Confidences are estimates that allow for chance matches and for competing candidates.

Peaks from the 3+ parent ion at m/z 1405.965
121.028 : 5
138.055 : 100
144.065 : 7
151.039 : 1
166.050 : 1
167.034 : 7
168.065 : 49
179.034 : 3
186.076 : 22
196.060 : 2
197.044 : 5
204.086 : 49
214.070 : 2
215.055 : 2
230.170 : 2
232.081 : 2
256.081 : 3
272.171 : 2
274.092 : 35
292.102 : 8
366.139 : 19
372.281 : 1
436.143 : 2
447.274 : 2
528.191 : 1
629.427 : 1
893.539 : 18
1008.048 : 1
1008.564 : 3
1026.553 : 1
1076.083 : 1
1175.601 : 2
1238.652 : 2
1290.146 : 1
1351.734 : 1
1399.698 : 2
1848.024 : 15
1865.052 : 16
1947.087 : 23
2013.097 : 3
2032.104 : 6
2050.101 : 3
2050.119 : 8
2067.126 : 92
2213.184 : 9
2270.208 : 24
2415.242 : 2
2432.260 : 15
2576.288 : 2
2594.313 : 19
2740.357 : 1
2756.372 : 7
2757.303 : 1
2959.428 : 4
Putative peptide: unknown

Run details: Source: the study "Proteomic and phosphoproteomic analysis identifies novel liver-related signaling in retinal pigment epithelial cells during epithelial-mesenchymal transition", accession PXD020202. The biological source of the sample is Homo sapiens. Experimental condition: strain: hiPSC-derived retinal pigment epithelium (from IMR-90 fibroblast iPSCs); material: cells. Digestion enzyme: trypsin. Instrument = Q Exactive. Note that fragments of known charge are reported as if singly charged.